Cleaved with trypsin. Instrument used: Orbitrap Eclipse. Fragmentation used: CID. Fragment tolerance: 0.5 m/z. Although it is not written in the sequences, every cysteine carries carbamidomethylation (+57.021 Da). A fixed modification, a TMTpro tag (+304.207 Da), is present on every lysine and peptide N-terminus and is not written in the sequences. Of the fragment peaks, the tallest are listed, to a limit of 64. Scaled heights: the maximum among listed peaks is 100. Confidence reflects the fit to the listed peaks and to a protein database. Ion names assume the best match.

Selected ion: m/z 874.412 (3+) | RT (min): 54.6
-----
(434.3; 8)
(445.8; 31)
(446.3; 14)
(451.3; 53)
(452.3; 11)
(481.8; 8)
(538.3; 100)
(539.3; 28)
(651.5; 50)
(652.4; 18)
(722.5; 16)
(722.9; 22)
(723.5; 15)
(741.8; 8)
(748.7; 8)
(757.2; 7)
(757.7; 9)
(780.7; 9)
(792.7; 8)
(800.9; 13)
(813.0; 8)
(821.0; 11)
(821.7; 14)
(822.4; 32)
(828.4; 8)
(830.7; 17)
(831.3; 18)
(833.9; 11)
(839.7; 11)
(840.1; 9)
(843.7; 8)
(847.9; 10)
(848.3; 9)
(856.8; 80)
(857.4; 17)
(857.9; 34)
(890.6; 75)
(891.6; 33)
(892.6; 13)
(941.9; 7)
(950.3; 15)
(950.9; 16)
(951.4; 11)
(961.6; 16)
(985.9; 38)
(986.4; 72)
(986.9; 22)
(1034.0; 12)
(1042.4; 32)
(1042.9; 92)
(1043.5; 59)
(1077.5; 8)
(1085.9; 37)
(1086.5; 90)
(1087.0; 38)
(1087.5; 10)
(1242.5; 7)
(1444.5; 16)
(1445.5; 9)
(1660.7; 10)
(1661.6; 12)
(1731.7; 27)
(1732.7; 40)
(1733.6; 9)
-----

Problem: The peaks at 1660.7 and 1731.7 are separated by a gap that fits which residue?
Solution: The gap is 71.0, which matches alanine (A), residue mass 71.0.

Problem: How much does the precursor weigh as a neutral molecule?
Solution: 2620.214 Da, from (m/z − 1.00728) × 3.

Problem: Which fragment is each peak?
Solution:
451.3 y1
538.3 y2
651.5 y3
722.5 y4
890.6 y6
445.8 y6 2+
961.6 y7
434.3 b1
1242.5 b9
1444.5 b11
722.9 b11 2+
1660.7 b13
830.7 b13 2+
1731.7 b14
950.9 b16 2+
986.4 b17 2+
1042.9 b18 2+
1085.9 b19 2+
840.1 y14-H2O 2+
757.2 b12-H2O 2+
821.7 b13-H2O 2+
857.4 b14-H2O 2+
452.3 y1 13C
539.3 y2 13C
652.4 y3 13C
891.6 y6 13C
1445.5 b11 13C
1661.6 b13 13C

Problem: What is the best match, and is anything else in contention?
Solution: {"ESDSSDDSDDSSEAPAALSK": "confident, 99%"}

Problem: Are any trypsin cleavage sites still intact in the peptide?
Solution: No missed sites.

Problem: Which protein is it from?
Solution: Sec-independent protein translocase protein TatB (tatB, A0A291QFQ5), residues 108 to 127.

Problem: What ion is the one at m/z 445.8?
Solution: The peak at m/z 445.8 comes from y6 2+, that is, the last 6 residues (PAALSK), charge 2+.

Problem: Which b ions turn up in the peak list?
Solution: b1, b9, b11, b13, b14, b16, b17, b18 and b19.